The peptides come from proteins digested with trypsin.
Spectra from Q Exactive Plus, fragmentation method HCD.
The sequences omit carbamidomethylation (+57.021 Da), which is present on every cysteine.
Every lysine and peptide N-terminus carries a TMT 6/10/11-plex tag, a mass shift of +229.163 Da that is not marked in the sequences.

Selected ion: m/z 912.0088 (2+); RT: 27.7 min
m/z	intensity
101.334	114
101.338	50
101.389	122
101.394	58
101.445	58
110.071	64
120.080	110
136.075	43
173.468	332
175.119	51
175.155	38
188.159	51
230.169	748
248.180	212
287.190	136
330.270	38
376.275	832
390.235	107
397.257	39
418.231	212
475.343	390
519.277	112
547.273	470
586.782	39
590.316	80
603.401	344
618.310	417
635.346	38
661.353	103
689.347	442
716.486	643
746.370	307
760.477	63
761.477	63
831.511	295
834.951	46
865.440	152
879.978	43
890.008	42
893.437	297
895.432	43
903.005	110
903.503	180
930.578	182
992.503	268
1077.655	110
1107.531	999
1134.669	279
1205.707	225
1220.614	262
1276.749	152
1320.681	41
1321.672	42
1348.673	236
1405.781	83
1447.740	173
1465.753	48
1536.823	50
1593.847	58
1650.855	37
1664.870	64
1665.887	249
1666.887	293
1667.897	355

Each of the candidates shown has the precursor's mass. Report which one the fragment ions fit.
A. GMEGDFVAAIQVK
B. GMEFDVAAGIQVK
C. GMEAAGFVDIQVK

GMEAAGFVDIQVK (C). Matching b and y ions: 14 for A, 14 for B and 24 for C.

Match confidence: confident, 99%
Ion assignments:
- 120.080: immonium F
- 230.169: cleaved tag
- 287.190: b1
- 376.275: y1
- 390.235: a2
- 418.231: b2
- 475.343: y2
- 519.277: a3
- 547.273: b3
- 590.316: a4
- 603.401: y3
- 618.310: b4
- 661.353: a5
- 689.347: b5
- 716.486: y4
- 746.370: b6
- 831.511: y5
- 865.440: a7
- 893.437: b7
- 903.005: precursor-H2O++
- 903.503: precursor-NH3++
- 930.578: y6
- 992.503: b8
- 1077.655: y7
- 1107.531: b9
- 1134.669: y8
- 1205.707: y9
- 1220.614: b10
- 1276.749: y10
- 1320.681: a11
- 1348.673: b11
- 1405.781: y11
- 1447.740: b12
- 1536.823: y12